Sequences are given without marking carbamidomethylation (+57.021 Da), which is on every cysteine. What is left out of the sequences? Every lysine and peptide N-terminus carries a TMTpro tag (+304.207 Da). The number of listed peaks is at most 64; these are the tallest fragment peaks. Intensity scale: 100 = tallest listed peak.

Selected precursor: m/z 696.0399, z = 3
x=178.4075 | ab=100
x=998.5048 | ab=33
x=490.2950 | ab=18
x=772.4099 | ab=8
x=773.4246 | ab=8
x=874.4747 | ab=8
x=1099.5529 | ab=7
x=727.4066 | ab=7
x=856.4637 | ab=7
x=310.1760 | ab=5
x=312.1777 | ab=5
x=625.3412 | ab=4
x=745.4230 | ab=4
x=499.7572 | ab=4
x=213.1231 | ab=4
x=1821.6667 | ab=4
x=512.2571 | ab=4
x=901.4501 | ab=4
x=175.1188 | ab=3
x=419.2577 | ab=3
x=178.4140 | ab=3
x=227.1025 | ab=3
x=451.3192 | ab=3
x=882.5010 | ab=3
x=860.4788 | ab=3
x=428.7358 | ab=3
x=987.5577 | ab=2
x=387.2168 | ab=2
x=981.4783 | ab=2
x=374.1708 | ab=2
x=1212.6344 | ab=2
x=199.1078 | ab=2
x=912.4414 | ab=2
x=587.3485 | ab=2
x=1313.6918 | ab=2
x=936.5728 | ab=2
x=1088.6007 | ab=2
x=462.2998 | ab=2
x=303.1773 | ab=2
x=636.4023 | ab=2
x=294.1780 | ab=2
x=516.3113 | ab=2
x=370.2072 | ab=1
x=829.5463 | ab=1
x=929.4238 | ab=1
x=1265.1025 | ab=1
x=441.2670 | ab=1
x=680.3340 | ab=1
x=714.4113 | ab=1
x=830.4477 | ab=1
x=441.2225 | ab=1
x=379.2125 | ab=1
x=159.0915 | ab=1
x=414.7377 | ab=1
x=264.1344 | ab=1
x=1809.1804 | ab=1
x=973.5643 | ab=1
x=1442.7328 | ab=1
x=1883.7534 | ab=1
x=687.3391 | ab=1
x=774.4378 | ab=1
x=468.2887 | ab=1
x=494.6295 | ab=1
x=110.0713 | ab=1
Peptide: NAPWTLTPEFLAEHR 99%
Mods: only the fixed ones
Formula: C90[13C]7H145N23[15N]2O26
Calculated monoisotopic mass: 2085.0968 Da
Precursor error: +0.5 ppm
Backbone bonds with an ion: 14 of 14
Residues the ladder does not order: none
Fragment matches: y8 at 998.5048 | b2 at 490.2950 | y6 at 772.4099 | b4 at 773.4246 | b5 at 874.4747 | y9 at 1099.5529 | b5-H2O at 856.4637 | y2 at 312.1777 | y5 at 625.3412 | y8^2 at 499.7572 | y4 at 512.2571 | y7 at 901.4501 | y1 at 175.1188 | b1 at 419.2577 | int. PE at 227.1025 | b6 at 987.5577 | y8-NH3 at 981.4783 | int. PEF at 374.1708 | y10 at 1212.6344 | int. TP at 199.1078 | b3 at 587.3485 | y11 at 1313.6918 | b7 at 1088.6007 | a2 at 462.2998 | y3 at 441.2225 | imm. W at 159.0915 | int. PEFLAE at 687.3391 | imm. H at 110.0713

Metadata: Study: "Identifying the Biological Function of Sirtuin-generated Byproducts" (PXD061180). Taxonomy: Homo sapiens. Sample conditions: strain: HCT116; material: cell lysate; extract: soluble fraction after 48-58 °C heat gradient; multiplexed treatments: water control, O-acetyl-ADP-ribose, ADP-ribose, nicotinamide, NAD, AMP (1 mM each). Enzymatic digestion was performed using trypsin. Precursors were fragmented using HCD; instrument: Orbitrap Fusion Lumos.